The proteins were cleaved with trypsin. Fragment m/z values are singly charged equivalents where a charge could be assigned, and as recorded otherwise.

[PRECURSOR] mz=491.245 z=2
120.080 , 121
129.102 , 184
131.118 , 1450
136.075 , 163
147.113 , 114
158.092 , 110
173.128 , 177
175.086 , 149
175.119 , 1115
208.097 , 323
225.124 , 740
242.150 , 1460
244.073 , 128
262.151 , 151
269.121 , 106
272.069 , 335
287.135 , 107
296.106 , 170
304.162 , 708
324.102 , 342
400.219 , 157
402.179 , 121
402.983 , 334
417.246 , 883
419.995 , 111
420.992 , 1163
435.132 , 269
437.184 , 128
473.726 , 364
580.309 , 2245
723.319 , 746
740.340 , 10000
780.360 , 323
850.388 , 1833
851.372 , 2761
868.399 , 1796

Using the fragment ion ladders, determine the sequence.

The precursor ion (m/z 491.245, charge 2+) has a neutral mass of 980.475 Da.

y series, C-terminal end first, starting from the mass of water plus a proton (19.018):
y1 175.119: +156.101 = R
y2 304.162: +129.043 = E
y3 417.246: +113.084 = L/I
y4 580.309: +163.063 = Y
y5 740.340: +160.031 = C(+57.02)
y6 868.399: +128.059 = Q
Delta mass, final y ion to intact peptide (MH+): 113.08 = L/I

Reading from the N-terminal end, the b series starts at a proton (1.007):
b2 242.150: +241.143 = a gap (could be L/I + Q, in either order)
b3 402.179: +160.029 = C(+57.02)

So the match is LQC[Carbamidomethyl]YLER, and its mass works out to 980.475 Da. These steps cannot tell L from I.

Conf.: 99%
Interpreted peaks: 740.340: y5; 851.372: y6-NH3; 580.309: y4; 850.388: y6-H2O; 868.399: y6; 242.150: b2; 175.119: y1; 417.246: y3; 723.319: y5-NH3; 225.124: b2-NH3; 304.162: y2; 324.102: internal C[Carbamidomethyl]Y; 296.106: internal C[Carbamidomethyl]Y-CO; 136.075: immonium Y; 400.219: y3-NH3; 437.184: internal C[Carbamidomethyl]YL; 402.179: b3; 158.092: y1-NH3; 287.135: y2-NH3